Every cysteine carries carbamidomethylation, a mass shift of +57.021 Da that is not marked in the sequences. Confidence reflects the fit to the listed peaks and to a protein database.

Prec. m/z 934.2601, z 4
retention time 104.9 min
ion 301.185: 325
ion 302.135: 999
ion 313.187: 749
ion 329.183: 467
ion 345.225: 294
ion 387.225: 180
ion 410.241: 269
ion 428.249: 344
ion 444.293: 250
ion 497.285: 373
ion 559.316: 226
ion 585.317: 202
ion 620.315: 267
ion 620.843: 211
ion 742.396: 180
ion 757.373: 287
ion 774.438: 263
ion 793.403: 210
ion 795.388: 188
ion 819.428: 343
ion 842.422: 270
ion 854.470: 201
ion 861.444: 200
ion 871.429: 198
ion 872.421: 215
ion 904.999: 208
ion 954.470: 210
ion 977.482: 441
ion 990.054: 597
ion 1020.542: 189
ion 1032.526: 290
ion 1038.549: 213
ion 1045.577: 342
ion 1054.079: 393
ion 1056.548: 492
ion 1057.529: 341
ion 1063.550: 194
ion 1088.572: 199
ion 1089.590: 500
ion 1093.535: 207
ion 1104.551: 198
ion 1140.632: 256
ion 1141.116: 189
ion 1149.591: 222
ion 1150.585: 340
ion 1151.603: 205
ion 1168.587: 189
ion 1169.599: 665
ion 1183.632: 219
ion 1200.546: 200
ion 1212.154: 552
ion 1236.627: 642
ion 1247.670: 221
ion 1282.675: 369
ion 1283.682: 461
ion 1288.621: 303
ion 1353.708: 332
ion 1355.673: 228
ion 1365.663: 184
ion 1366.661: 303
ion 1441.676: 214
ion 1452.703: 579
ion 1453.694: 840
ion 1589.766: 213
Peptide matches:
  GTGLVETTTPVLAAGSTAQLGTLQLALHEEGLSQTLR | 0.90
Modified residues: none; Elemental formula: C161H273N45O56; Theoretical neutral mass: 3732.9898 Da; Mass error: +5.8 ppm; Bond coverage: 16 of 36; From protein: Methyl accepting chemotaxis protein (mcp, Q1D8X3)
Annotated peaks: 774.438 (y7) | 1032.526 (y9) | 1169.599 (y10) | 1282.675 (y11) | 1353.708 (y12) | 854.470 (y15 2+) | 904.999 (y16 2+) | 990.054 (y18 2+) | 1054.079 (y19 2+) | 1089.590 (y20 2+) | 1183.632 (y22 2+) | 1212.154 (y23 2+) | 1247.670 (y24 2+) | 329.183 (b4) | 428.249 (b5) | 1056.548 (b11) | 1151.603 (y10-H2O) | 1045.577 (y19-NH3 2+) | 410.241 (b5-H2O) | 842.422 (b9-H2O) | 1038.549 (b11-H2O) | 301.185 (a4) | 313.187 (internal AQL) | 1283.682 (y11 M+1)

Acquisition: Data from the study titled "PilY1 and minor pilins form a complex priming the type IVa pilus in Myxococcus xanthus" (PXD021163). The sample was obtained from Myxococcus xanthus DK 1622. Experimental condition: strain: DK1622 derivative. Digestion: trypsin. The mass spectrometer was Q Exactive.